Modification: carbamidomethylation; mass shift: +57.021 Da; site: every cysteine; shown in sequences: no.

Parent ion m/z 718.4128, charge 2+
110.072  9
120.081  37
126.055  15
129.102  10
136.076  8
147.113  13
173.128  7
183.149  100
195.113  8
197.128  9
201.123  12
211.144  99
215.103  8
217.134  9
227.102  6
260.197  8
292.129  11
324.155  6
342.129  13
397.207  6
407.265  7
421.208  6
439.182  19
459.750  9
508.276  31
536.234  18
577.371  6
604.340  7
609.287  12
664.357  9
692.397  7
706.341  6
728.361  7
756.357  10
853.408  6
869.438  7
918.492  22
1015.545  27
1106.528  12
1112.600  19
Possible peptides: {"PLLPPPEDVAFLK": "99%"}
Modified residues: none; Molecular formula: C70H110N14O18; Mass error: -0.8 ppm; Bond coverage: 9 of 12; Source protein: 26S proteasome regulatory subunit RPN1 (RPN1, P38764); Position in protein: 254-266; Protein's organism: Saccharomyces cerevisiae; Order not shown by the fragments: P1-L2, P6-E7, V9-A10
Annotation: 147.113 is y1 +K, 260.197 is y2 +L, 407.265 is y3 +F, 577.371 is y5 +VA, 692.397 is y6 +D, 918.492 is y8 +PE, 459.750 is y8++, 1015.545 is y9 +P, 508.276 is y9++, 1112.600 is y10 +P, 211.144 is b2 +PL, 129.102 is y1-H2O, 604.340 is y11-H2O++, 183.149 is a2, 195.113 is PP internal, 215.103 is DV internal, 227.102 is PE internal, 324.155 is PPE internal, 342.129 is PED internal, 421.208 is PPPE internal, 439.182 is PPED internal, 536.234 is PPPED internal, 609.287 is PPEDVA internal, 120.081 is imm F

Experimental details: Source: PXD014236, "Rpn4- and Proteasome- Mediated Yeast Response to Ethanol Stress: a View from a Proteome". The specimen is from Saccharomyces cerevisiae. Sample conditions: medium: YPD. The digest was prepared with trypsin. Data were collected on Q Exactive HF.